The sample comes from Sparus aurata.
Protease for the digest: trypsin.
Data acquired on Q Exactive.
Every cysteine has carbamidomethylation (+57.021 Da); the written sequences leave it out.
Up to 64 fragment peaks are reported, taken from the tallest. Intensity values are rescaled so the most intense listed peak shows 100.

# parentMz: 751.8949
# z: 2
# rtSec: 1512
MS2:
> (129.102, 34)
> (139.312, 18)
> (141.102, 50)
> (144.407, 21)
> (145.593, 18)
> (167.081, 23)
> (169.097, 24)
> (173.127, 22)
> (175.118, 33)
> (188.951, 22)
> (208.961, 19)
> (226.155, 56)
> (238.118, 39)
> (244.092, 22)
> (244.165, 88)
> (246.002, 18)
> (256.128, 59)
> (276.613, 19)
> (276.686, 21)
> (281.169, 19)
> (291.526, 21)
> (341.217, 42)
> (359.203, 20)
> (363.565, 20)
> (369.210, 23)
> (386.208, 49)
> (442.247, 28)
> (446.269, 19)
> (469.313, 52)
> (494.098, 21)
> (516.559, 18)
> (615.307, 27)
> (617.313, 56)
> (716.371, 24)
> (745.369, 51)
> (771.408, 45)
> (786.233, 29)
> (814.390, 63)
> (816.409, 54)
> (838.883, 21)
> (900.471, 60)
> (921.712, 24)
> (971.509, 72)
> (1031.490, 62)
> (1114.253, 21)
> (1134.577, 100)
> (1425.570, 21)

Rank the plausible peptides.
APSIYATNSEPKPK
Certainty: firm, 99%
Other possibilities: nothing close

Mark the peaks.
ion	m/z
y10	1134.577
y2	244.165
y9	971.509
y8	900.471
b3	256.128
y2-H2O	226.155
y4	469.313
a2	141.102
a4	341.217
b3-H2O	238.118
y1-H2O	129.102
b2	169.097
y13 2+	716.371
b4	369.210

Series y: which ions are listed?
y2, y4, y8, y9, y10 and y13.